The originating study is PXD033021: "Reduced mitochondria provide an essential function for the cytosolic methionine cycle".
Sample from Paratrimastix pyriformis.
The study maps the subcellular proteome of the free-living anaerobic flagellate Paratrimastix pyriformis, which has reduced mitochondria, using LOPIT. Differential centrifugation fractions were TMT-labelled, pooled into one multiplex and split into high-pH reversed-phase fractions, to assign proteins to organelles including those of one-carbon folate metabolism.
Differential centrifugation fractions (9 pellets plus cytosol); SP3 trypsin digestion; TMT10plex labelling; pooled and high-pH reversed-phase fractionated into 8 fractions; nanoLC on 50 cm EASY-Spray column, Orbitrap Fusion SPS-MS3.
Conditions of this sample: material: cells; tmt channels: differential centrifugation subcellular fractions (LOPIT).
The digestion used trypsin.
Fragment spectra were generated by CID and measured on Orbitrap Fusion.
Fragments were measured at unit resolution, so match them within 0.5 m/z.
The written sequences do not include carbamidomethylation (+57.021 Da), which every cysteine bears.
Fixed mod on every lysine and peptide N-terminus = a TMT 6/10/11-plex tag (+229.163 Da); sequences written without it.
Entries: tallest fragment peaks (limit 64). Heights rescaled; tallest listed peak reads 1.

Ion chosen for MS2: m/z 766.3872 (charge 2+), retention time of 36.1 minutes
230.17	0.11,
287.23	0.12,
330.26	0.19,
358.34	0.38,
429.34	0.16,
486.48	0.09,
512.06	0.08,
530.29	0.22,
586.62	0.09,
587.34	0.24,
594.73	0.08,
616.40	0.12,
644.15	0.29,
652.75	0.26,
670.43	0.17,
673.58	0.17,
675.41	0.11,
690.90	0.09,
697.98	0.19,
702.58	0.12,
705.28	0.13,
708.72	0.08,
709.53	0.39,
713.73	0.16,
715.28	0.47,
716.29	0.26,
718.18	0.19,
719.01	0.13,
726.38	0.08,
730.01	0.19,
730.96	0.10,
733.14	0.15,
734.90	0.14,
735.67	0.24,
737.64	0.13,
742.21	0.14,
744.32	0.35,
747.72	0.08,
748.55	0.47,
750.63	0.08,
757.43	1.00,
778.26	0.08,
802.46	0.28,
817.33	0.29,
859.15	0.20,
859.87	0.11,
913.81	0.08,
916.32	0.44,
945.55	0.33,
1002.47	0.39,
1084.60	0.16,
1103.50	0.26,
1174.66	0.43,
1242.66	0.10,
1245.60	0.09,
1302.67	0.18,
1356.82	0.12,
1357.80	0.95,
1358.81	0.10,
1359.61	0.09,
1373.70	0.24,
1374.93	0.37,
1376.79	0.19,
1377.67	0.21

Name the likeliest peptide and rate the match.
GAATGGASGGPASADR (firm, 99%)

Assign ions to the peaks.
  287.23 b1+
  330.26 a2+
  358.34 b2+
  429.34 b3+
  530.29 b4+
  587.34 b5+
  616.40 y6+ or a6+
  644.15 b6+
  715.28 b7+
  716.29 b7+ M+1
  757.43 precursor-H2O++
  802.46 b8+
  817.33 y9+
  916.32 b10+
  945.55 y11+
  1002.47 y12+
  1084.60 b12+
  1103.50 y13+
  1174.66 y14+
  1242.66 b14+
  1245.60 y15+
  1357.80 b15+
  1358.81 b15+ M+1